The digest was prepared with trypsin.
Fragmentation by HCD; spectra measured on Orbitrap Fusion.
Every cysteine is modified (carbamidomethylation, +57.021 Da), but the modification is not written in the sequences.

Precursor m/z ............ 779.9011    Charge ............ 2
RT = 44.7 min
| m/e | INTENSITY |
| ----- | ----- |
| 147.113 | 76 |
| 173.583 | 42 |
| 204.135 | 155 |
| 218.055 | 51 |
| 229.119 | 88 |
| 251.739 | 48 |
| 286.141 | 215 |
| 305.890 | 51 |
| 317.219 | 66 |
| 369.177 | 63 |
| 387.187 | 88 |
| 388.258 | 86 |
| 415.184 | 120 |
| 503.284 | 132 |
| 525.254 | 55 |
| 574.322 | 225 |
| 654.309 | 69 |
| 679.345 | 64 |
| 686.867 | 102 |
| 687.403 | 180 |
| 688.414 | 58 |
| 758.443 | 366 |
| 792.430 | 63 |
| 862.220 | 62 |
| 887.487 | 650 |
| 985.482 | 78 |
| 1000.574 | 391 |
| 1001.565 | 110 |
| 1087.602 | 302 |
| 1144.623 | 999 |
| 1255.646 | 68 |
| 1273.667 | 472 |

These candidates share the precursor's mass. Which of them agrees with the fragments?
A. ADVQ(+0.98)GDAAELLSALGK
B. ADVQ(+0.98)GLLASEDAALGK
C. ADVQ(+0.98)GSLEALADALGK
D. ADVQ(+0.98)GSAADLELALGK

Choice C (ADVQ(+0.98)GSLEALADALGK). Matches among the b and y ions: 10 for A, 12 for B, 17 for C and 11 for D.

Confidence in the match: 0.99
Annotated peaks:
y1: 147.113
y2: 204.135
VQ(+0.98) internal: 229.119
b3: 286.141
y3: 317.219
a4: 387.187
y4: 388.258
b4: 415.184
y5: 503.284
y6: 574.322
b7-H2O: 654.309
y14^2: 686.867
y7: 687.403
y8: 758.443
y9: 887.487
b10: 985.482
y10: 1000.574
y11: 1087.602
y12: 1144.623
y13-H2O: 1255.646
y13: 1273.667